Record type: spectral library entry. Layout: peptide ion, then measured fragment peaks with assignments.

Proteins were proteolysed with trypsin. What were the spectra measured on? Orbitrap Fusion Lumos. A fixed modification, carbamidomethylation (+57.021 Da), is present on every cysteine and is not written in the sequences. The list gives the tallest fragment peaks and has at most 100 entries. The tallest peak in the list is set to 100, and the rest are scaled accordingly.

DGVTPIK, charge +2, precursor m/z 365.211
m/z=110.023, I=2
m/z=110.071, I=6
m/z=127.040, I=1
m/z=127.050, I=14
m/z=127.086, I=3
m/z=128.107, I=1
m/z=129.102, I=43 "y1-H2O+"
m/z=130.086, I=26 "y1-NH3+"
m/z=136.075, I=2
m/z=143.118, I=2
m/z=145.061, I=26 "a2+"
m/z=145.073, I=2
m/z=147.113, I=52 "y1+"
m/z=153.102, I=2
m/z=155.044, I=1 "b2-H2O+"
m/z=155.081, I=5
m/z=155.117, I=2
m/z=156.029, I=1
m/z=157.097, I=4 "int. GV"
m/z=167.093, I=1
m/z=171.098, I=1
m/z=171.113, I=17 "int. TP-CO"
m/z=173.055, I=24 "b2+"
m/z=173.128, I=4 "int. VT-CO"
m/z=175.119, I=2
m/z=178.061, I=1
m/z=178.134, I=4
m/z=178.189, I=1
m/z=179.128, I=4
m/z=181.096, I=2 "int. TP-H2O"
m/z=183.112, I=2 "int. VT-H2O"
m/z=183.149, I=46 "int. PI-CO"
m/z=191.081, I=1
m/z=195.088, I=3
m/z=197.128, I=1
m/z=199.107, I=20 "int. TP"
m/z=199.180, I=3
m/z=201.123, I=8 "int. VT"
m/z=208.108, I=1
m/z=209.092, I=20
m/z=211.144, I=23 "int. PI"
m/z=212.103, I=1
m/z=218.151, I=1
m/z=220.646, I=1 "y4-H2O++"
m/z=223.000, I=1
m/z=226.118, I=32
m/z=226.144, I=2
m/z=229.155, I=2
m/z=229.652, I=4 "y4++"
m/z=237.088, I=5
m/z=240.133, I=2 "int. GVT-H2O"
m/z=240.172, I=2
m/z=242.185, I=4 "y2-H2O+"
m/z=243.168, I=1 "y2-NH3+"
m/z=244.129, I=4 "a3+"
m/z=249.171, I=1
m/z=258.143, I=5 "int. GVT"
m/z=260.196, I=28 "y2+"
m/z=272.123, I=6 "b3+"
m/z=280.165, I=3
m/z=286.960, I=5
m/z=294.181, I=7 "int. TPI-H2O"
m/z=298.691, I=2 "y6-H2O++"
m/z=312.191, I=15 "int. TPI"
m/z=330.205, I=2
m/z=337.187, I=3
m/z=338.133, I=2
m/z=339.239, I=4 "y3-H2O+"
m/z=355.161, I=7 "b4-H2O+"
m/z=357.249, I=100 "y3+"
m/z=373.172, I=6 "b4+"
m/z=387.184, I=1
m/z=406.204, I=3
m/z=411.250, I=1
m/z=414.270, I=16
m/z=422.266, I=1
m/z=424.258, I=1
m/z=434.209, I=2
m/z=440.287, I=21 "y4-H2O+"
m/z=452.210, I=2 "b5-H2O+"
m/z=458.296, I=85 "y4+"
m/z=468.279, I=2
m/z=504.257, I=1
m/z=539.358, I=4 "y5-H2O+"
m/z=557.365, I=7 "y5+"
m/z=596.375, I=2 "y6-H2O+"
m/z=614.387, I=12 "y6+"
m/z=624.370, I=3
m/z=634.354, I=10
Chance of being right: 0.99